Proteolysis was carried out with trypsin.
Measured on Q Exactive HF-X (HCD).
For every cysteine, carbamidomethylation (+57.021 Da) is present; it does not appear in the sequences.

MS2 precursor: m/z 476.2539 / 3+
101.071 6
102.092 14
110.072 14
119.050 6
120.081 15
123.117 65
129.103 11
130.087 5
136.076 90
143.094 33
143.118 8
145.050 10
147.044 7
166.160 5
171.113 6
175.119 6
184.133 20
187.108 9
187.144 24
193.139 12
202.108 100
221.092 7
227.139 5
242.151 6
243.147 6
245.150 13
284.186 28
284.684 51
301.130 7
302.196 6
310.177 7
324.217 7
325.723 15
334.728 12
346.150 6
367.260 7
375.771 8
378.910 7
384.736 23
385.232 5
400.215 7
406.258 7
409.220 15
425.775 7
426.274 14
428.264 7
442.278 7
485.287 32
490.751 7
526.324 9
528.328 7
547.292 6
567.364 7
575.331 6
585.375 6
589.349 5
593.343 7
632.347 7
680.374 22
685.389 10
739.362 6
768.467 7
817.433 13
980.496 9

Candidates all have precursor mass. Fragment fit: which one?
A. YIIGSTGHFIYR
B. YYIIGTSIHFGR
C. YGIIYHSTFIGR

Select C (YGIIYHSTFIGR). Compare the matched b and y ions: 4 for A, 4 for B and 10 for C.

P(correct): 0.99
Peaks accounted for:
immonium H 110.072
immonium F 120.081
immonium Y 136.076
y1 175.119
b2 221.092
y7-H2O^2+ 400.215
y7^2+ 409.220
y8^2+ 490.751
y9^2+ 547.292
y5-H2O 575.331
y5 593.343
y11^2+ 632.347
y6 680.374
y7 817.433
y8 980.496